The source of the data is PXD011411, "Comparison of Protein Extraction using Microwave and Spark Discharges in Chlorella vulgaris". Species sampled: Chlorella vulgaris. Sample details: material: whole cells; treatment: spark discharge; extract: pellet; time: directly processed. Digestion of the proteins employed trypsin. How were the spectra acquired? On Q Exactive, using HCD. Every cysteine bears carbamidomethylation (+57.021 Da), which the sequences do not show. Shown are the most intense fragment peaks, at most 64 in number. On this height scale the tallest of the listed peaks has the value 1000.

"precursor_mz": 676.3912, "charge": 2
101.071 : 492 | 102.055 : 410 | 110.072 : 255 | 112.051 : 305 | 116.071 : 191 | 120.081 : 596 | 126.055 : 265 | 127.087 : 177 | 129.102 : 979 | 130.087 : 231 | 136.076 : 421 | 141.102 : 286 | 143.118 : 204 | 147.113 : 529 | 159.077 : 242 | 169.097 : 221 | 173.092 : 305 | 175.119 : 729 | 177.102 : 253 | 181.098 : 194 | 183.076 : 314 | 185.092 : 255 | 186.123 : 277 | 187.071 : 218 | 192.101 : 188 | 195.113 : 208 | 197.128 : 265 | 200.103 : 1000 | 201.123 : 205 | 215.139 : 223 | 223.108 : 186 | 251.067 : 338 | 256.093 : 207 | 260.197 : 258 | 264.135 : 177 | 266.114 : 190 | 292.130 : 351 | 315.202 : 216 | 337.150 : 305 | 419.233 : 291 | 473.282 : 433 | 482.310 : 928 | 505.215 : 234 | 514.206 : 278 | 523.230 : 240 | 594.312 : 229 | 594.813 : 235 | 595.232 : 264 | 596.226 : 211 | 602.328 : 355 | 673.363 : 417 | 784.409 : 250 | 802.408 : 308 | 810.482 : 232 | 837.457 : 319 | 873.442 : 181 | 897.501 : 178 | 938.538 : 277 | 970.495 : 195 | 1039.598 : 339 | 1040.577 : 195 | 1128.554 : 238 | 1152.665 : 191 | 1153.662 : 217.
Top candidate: AQLTQQSLPPIR
Certainty: very high
Molecular formula: C59H102N18O18
Mass error: +4.4 ppm
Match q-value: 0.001
Organism: Chlorella vulgaris
Labelled peaks: {"b2": 200.103, "y4": 482.310, "y1": 175.119, "imm Q": 101.071, "y9": 1039.598, "b2-17": 183.076, "y8": 938.538, "y7": 810.482, "y10+i": 1153.662, "y10": 1152.665}